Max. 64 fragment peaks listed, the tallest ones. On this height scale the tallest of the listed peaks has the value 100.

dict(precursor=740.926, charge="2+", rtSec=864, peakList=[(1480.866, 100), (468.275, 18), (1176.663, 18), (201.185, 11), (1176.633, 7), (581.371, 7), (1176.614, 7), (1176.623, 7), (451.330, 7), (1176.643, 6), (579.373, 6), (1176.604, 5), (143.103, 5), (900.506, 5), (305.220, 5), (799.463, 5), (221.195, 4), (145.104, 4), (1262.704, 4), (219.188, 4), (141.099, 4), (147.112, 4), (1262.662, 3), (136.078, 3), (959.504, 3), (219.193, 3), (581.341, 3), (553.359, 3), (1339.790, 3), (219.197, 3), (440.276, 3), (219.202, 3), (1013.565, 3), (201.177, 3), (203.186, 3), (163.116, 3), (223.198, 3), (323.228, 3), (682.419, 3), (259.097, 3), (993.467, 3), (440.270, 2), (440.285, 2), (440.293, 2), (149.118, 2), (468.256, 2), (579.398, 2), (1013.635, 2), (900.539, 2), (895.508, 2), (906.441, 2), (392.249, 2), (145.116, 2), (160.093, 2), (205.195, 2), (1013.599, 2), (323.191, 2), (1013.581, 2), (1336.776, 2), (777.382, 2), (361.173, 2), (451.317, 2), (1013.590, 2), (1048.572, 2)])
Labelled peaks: 451.317 -> y1, 579.373 -> y3, 799.463 -> y5, 900.506 -> y6, 1013.590 -> y7, 468.275 -> b1, 581.371 -> b2, 682.419 -> b3, 959.504 -> b6, 440.285 -> a1, 553.359 -> a2, 1480.866 -> p, 136.078 -> imm. Y
Candidate sequences:
* [+304.2054]-YLTGYGAK[+304.2054] | 0.99
PTMs: an iTRAQ 8-plex tag on the N-terminus and an iTRAQ 8-plex tag on K8 | Formula: C55[13C]14H109N15[15N]2O18 | Calculated monoisotopic mass: 1479.8547 Da | Explained intensity: 46% | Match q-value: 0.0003

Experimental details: The sample comes from Arachis hypogaea. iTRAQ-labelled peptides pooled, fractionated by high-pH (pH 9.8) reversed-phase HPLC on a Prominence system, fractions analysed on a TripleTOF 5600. Peptides were generated by digestion with trypsin. The instrument in this experiment was TripleTOF 5600.